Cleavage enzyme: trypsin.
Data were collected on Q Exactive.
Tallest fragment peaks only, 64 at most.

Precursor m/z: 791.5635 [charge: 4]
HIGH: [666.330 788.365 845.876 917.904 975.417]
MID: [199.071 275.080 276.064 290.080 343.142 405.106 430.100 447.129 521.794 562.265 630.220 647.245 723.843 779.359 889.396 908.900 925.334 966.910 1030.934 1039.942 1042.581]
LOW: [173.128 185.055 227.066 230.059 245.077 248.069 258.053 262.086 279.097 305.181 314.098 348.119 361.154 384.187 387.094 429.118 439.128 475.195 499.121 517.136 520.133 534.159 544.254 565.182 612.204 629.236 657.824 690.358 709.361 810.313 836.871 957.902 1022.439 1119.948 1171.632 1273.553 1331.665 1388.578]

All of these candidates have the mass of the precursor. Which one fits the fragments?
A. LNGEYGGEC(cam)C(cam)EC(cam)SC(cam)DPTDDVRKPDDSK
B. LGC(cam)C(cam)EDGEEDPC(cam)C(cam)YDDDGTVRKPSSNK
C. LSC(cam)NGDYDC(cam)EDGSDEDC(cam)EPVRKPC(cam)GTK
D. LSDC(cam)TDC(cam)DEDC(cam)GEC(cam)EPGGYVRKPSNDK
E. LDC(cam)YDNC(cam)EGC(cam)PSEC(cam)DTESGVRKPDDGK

Option: C; peptide: LSC(cam)NGDYDC(cam)EDGSDEDC(cam)EPVRKPC(cam)GTK.

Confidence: 99%
Peak annotations: [(917.90, "y16(2+)"), (975.42, "y17(2+)"), (666.33, "y11(2+)"), (845.88, "y14(2+)"), (788.37, "y13(2+)"), (1042.58, "y9"), (562.27, "y5"), (723.84, "y12(2+)"), (889.40, "y15(2+)"), (647.25, "b6"), (966.91, "y17-NH3(2+)"), (405.11, "int DC(cam)E"), (1030.93, "y18-H2O(2+)"), (290.08, "int C(cam)E"), (447.13, "int C(cam)NGD"), (276.06, "int DC(cam)"), (630.22, "b6-NH3"), (779.36, "y13-H2O(2+)"), (1039.94, "y18(2+)"), (908.90, "y16-H2O(2+)"), (343.14, "b3-H2O"), (521.79, "y9(2+)"), (925.33, "b8"), (275.08, "int C(cam)N"), (279.10, "int DY"), (248.07, "int SC(cam)"), (1331.67, "y11"), (690.36, "y6"), (245.08, "int ED"), (836.87, "y14-H2O(2+)"), (173.13, "a2"), (810.31, "b7"), (387.09, "int DC(cam)E-H2O"), (230.06, "int SC(cam)-H2O"), (227.07, "int ED-H2O"), (1119.95, "y19(2+)"), (475.20, "b4"), (520.13, "int DC(cam)ED"), (305.18, "y3"), (262.09, "int C(cam)E-CO"), (629.24, "b6-H2O"), (439.13, "int YDC(cam)"), (544.25, "y5-H2O"), (361.15, "b3"), (1171.63, "y10")]